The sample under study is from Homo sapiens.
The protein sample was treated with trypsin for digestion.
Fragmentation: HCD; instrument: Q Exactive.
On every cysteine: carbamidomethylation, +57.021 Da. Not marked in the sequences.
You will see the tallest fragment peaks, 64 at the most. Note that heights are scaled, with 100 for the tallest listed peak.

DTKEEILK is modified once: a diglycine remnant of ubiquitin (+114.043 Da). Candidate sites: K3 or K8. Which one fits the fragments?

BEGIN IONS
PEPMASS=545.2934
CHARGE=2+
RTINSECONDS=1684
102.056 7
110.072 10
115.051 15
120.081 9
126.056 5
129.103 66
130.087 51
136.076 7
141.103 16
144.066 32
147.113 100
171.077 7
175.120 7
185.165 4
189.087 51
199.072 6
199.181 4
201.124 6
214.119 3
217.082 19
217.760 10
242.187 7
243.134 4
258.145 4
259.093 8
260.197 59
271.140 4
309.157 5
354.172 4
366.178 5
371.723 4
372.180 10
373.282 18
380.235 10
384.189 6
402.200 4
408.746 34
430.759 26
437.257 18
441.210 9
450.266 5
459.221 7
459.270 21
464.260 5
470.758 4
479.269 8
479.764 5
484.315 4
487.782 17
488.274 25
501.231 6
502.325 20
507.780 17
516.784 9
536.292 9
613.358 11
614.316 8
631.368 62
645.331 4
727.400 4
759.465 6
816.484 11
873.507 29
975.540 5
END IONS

The site is K3, that is, DTK[GG]EEILK. A fit to y1 at 147.113, y2 at 260.197 and y5 at 631.368 is obtained with K3 and not with K8.

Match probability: 99%
Assignments:
- 147.113: y1
- 260.197: y2
- 373.282: y3
- 502.325: y4
- 631.368: y5
- 873.507: y6
- 437.257: y6^2
- 487.782: y7^2
- 217.082: b2
- 459.221: b3
- 129.103: y1-H2O
- 130.087: y1-NH3
- 242.187: y2-H2O
- 484.315: y4-H2O
- 613.358: y5-H2O
- 479.269: y7-NH3^2
- 199.072: b2-H2O
- 441.210: b3-H2O
- 189.087: a2
- 536.292: precursor-H2O^2
- 243.134: internal EI
- 259.093: internal EE
- 372.180: internal EEI
- 501.231: internal K[GG]EE
- 614.316: internal K[GG]EEI
- 102.056: imm. E